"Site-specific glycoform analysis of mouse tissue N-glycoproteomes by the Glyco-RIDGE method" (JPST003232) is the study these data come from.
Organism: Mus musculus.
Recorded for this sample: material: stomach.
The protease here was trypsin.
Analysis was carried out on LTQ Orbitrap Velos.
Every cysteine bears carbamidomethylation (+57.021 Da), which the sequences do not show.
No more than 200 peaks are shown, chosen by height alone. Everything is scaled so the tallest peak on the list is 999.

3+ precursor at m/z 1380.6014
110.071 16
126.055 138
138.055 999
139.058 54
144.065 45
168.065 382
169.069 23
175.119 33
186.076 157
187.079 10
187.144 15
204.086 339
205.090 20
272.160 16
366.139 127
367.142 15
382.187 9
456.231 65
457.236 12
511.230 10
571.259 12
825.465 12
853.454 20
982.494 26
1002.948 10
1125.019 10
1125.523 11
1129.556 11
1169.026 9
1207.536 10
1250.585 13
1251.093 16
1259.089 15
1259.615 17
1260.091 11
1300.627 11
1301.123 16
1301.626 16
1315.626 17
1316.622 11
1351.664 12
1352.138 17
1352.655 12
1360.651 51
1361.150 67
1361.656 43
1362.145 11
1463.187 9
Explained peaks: -
Interpretation: unknown